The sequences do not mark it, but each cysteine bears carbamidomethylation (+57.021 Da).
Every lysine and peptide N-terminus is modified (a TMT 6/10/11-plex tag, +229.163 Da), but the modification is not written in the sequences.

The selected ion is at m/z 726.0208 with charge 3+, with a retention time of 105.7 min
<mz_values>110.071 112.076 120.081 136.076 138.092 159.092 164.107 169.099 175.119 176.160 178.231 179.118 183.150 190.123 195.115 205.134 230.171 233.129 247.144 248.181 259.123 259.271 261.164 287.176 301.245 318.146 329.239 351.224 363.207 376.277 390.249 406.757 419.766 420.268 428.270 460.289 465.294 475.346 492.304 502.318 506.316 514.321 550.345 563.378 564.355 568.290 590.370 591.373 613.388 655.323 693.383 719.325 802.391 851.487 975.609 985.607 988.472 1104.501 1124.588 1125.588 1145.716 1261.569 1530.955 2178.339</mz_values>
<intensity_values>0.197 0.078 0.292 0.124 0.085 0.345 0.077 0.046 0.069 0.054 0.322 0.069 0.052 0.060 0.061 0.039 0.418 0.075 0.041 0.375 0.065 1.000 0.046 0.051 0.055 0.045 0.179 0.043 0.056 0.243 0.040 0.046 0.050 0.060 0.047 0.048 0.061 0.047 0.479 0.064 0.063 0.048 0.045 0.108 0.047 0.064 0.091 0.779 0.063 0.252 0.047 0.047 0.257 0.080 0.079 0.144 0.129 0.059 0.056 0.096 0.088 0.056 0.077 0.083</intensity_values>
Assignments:
ion	m/z
Imm-F	120.08
Imm-Y	136.08
Imm-W	159.09
y(1)	175.12
intact tag	230.17
a(1)	301.25
internal PYG	318.15
b(1)	329.24
b(2)	492.30
a(3)	563.38
y(4)-CH4SO	568.29
b(3)	591.37
y(5)-CH4SO	655.32
y(5)	719.33
y(6)-CH4SO	802.39
b(5)	851.49
y(7)-CH4SO	988.47
b(8)	1124.59
y(10)-CH4SO	1261.57
Sequences that fit:
* VYVPYGTDWFSYFM[Oxidation]R | 0.99
PTMs: oxidation on M14 | Calculated mass: 2175.0338 Da | Mass error: +3.1 ppm | Intensity explained: 45% | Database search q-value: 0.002 | Protein match: Proline dehydrogenase 1 (fadM, O32179) | Protein positions: 269-283 | Species: Bacillus subtilis | Residues whose order the peaks leave open: P4-Y5, G6-D8, W9-F10, S11-M14

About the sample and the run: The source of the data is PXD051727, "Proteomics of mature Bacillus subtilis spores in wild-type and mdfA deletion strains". The analysed material came from Bacillus subtilis PY79. Protease used: trypsin. Run on Orbitrap Fusion.